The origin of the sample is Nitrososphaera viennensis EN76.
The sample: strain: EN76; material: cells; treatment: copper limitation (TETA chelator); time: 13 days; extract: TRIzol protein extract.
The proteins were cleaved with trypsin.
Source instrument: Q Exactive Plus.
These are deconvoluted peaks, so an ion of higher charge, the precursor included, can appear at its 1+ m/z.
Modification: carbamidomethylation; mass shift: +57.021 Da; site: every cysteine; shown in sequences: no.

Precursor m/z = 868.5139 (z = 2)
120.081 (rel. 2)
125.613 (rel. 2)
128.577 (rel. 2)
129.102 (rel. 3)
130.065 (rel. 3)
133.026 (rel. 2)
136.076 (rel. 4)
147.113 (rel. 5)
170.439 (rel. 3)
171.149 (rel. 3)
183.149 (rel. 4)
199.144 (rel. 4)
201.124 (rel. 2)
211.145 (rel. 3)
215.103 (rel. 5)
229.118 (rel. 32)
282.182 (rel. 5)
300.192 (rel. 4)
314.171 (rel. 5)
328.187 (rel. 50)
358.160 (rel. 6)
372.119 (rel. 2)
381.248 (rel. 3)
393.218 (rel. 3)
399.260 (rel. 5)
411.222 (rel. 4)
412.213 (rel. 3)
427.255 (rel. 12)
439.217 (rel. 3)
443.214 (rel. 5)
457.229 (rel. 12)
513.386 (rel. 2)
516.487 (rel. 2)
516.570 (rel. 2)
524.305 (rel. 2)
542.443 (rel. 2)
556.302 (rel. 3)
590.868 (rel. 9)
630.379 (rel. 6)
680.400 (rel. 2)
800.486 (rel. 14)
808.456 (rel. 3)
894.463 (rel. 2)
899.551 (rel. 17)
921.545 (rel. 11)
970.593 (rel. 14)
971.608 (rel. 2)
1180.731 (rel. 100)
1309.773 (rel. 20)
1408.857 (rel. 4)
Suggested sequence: LDVVEPLAVK[Acetyl]EQIIK
Conf.: 0.90
Intensity explained: 81%
Backbone bonds with an ion: 9 of 14
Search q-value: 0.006
From protein: Archaeal thermosome (thsA, A0A060HVX6)
Protein's organism: Nitrososphaera viennensis
Observed mass: 1735.013 Da
Stretches of unproven order: L1-D2, P6-L7, E11-I14
Peak assignments: 129.102 [y_1-H2O]; 147.113 [y_1]; 171.149 [int. VV-CO]; 183.149 [int. PL-CO]; 199.144 [int. VV]; 201.124 [a_2]; 211.145 [int. PL]; 215.103 [int. DV]; 229.118 [b_2]; 282.182 [int. PLA]; 300.192 [a_3]; 314.171 [int. DVV]; 328.187 [b_3]; 381.248 [int. PLAV]; 399.260 [a_4]; 411.222 [int. EPLA]; 427.255 [b_4]; 443.214 [int. DVVE]; 556.302 [b_5]; 590.868 [y_10(2+)]; 630.379 [y_5]; 680.400 [int. PLAVK[Acetyl]E]; 800.486 [y_6]; 899.551 [y_7]; 970.593 [y_8]; 1180.731 [y_10]; 1309.773 [y_11]